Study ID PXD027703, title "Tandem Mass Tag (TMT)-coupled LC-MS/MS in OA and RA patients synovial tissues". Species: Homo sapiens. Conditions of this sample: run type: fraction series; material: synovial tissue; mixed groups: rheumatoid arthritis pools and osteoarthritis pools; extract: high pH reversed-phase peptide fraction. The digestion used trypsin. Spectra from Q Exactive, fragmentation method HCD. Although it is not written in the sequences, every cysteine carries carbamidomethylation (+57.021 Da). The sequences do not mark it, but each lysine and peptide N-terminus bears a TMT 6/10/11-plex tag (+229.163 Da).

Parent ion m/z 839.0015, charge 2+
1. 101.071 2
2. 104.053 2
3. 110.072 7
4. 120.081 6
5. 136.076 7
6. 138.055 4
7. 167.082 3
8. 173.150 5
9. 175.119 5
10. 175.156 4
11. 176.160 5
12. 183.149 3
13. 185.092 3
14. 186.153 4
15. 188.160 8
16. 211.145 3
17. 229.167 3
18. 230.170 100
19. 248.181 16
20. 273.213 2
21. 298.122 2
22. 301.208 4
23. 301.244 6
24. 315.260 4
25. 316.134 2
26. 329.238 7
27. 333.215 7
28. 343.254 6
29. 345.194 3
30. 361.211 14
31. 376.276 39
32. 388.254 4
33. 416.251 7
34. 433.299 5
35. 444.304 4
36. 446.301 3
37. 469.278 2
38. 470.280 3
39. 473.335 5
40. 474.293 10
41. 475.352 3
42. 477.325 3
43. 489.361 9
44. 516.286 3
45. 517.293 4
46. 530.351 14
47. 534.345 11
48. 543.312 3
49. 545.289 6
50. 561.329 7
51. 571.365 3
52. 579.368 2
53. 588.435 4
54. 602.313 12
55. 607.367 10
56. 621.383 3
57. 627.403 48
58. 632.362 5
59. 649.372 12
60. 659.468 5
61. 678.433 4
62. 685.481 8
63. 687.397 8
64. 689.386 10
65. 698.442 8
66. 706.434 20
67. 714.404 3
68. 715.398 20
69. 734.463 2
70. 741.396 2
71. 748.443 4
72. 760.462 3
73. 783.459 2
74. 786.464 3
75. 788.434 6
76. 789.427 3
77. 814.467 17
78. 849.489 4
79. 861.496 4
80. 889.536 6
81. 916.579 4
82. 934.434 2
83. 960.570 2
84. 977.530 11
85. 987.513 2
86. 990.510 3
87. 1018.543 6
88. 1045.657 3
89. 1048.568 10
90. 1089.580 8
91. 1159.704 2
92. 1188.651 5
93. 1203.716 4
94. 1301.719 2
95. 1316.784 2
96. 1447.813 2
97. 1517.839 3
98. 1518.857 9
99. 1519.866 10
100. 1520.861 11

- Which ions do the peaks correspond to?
  376.28 (y(1) +K) | 489.36 (y(2) +L) | 588.44 (y(3) +V) | 659.47 (y(4) +A) | 1045.66 (y(8)) | 1203.72 (y(10) +SA) | 1316.78 (y(11) +L) | 361.21 (b(1) +M) | 474.29 (b(2) +L) | 561.33 (b(3) +S) | 632.36 (b(4) +A) | 689.39 (b(5) +G) | 1018.54 (b(8) +VTE) | 1089.58 (b(9) +A) | 1188.65 (b(10) +V) | 1301.72 (b(11) +L) | 543.31 (b(3)-H2O) | 333.22 (a(1)) | 446.30 (a(2)) | 104.05 (imm. M) | 230.17 (cleaved tag)

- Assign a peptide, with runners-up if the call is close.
  MLSAGVTEAVLK, confident
Looks chimeric with: WEGLVYAPPGK, charge 2, m/z 837.99; its peaks: 433.30 (y(2)) | 530.35 (y(3)) | 545.29 (b(2)) | 602.31 (b(3)) | 627.40 (y(4)) | 698.44 (y(5)) | 715.40 (b(4)) | 814.47 (b(5)) | 960.57 (y(7)) | 977.53 (b(6)) | 1048.57 (b(7))